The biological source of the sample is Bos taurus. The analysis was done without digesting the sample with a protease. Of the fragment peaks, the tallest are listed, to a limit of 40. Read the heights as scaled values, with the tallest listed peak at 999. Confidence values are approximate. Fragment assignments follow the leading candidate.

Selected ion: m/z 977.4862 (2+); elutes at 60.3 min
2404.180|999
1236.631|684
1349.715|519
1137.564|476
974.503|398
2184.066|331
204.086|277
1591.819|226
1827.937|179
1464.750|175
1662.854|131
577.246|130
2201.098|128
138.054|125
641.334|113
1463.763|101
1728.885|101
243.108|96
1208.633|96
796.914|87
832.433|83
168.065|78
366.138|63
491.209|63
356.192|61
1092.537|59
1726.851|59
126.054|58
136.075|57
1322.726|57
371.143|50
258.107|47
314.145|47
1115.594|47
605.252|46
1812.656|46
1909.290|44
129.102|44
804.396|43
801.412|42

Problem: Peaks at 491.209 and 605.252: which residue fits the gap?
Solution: For a gap of 114.043, the match is asparagine (N), with residue mass 114.043.

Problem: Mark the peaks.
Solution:
491.209: y5
605.252: y6 +N
641.334: b5
804.396: b6 +Y
974.503: b8 +GI
1137.564: b9 +Y
1236.631: b10 +V
1349.715: b11 +I
1463.763: b12 +N
1591.819: b13 +Q
1662.854: b14 +A
1208.633: a10
243.108: internal NQ
258.107: internal AGE
314.145: internal NQA
356.192: internal INQ
136.075: immonium Y

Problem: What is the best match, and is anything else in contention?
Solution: RQQLDYGIYVINQAGES, probability 99%

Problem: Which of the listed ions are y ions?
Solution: y5 and y6.

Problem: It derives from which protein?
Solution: Beta-1,4-galactosyltransferase 1 (B4GALT1, P08037), residues 208 to 224.

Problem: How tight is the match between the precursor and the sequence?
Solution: Theoretical m/z = 977.4869, thus error = -0.7 ppm.